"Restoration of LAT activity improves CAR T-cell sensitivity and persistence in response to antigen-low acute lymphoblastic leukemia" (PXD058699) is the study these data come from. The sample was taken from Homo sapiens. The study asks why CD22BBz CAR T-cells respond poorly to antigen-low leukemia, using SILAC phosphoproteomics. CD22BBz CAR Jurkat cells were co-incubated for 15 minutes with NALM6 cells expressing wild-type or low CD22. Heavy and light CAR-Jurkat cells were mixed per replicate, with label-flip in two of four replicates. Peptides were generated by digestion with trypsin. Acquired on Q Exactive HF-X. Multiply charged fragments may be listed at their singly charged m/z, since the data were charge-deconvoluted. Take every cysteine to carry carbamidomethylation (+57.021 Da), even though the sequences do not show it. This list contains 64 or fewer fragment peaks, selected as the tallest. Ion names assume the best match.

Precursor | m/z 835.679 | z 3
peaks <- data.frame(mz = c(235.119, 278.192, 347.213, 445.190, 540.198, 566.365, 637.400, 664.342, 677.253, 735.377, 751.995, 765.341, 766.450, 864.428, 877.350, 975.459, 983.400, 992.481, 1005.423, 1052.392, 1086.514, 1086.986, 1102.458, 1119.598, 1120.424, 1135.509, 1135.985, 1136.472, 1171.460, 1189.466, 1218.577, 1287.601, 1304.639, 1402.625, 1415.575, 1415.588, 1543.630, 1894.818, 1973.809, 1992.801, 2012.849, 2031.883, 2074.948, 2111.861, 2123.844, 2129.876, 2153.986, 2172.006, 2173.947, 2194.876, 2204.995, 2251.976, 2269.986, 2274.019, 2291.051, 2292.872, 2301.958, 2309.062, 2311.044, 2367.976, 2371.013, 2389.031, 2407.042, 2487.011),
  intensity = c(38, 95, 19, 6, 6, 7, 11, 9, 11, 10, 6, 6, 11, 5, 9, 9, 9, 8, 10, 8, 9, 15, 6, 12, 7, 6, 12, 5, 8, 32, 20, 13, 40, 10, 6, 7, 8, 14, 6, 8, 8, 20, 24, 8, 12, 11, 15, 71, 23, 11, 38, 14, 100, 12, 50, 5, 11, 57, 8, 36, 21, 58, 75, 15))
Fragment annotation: 278.192 is y2 +PR[Label:13C(6)]; 445.190 is y3 +S[Phospho]; 664.342 is y5 +SK[Label:2H(4)]; 735.377 is y6 +A; 864.428 is y7 +E; 992.481 is y8 +Q; 1218.577 is y10 +PE; 2367.976 is y20; 235.119 is b2 +HP; 677.253 is b6; 1005.423 is b9 +LSQ; 347.213 is y3-H3PO4; 566.365 is y5-H3PO4; 637.400 is y6-H3PO4; 766.450 is y7-H3PO4; 975.459 is y8-NH3; 1287.601 is y11-H3PO4; 1402.625 is y12-H3PO4; 2269.986 is y20-H3PO4; 1189.466 is b11-H3PO4; 1415.575 is b13-H3PO4; 1543.630 is b14-H3PO4; 2129.876 is b19-H3PO4; 540.198 is internal PPDDD
Best match: HPPDDDLSQDS[Phospho]PEQEASK[Label:2H(4)]S[Phospho]PR[Label:13C(6)], 0.98
Elemental formula: C89[13C]6H145[2H]4N29O46P2 | Cleavages seen: 11 of 20 | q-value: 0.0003 | Organism: Homo sapiens | Observed mass: 2504.015 Da | Residues whose order the peaks leave open: P3-D6, L7-Q9, D10-S11, P12-E13, S17-K18, P20-R21